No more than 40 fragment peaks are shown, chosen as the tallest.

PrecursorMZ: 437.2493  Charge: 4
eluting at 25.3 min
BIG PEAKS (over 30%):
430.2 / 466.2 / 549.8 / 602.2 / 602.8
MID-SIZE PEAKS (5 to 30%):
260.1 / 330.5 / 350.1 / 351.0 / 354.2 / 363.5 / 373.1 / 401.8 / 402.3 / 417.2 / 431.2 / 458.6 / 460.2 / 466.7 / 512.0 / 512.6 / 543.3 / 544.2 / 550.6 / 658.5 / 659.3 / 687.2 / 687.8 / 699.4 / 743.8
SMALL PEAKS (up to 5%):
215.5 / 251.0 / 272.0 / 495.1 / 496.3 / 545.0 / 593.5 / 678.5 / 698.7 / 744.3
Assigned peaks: 260.1 y2, 373.1 y3, 430.2 y4, 543.3 y5, 698.7 y12^2+, 466.2 y12^3+, 549.8 y14^3+, 350.1 b3, 495.1 b8^2+, 602.2 b10^2+, 401.8 b10^3+, 687.8 b12^2+, 743.8 b13^2+, 512.0 y9^2+ or y13^3+, 658.5 y6 or b11^2+, 351.0 b3 13C
Sequence: VLHPNYHQVDIGLIK [very strong]
Mods: none
Molecular formula: C81H128N22O21
Precursor mass error: +3.2 ppm
Explained intensity: 64%
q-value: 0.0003
Taxon: Homo sapiens
Observed mass: 1744.968 Da
Order not fixed by the main ion series: L2-H3, P4-Q8, V9-D10, I14-K15

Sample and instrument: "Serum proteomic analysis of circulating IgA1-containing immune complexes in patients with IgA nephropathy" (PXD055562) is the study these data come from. In terms of species, the sample is from Homo sapiens. The digestion used trypsin. Mass spectrometer: LTQ Orbitrap Velos. The fragment scans are low resolution (about ±0.5 m/z).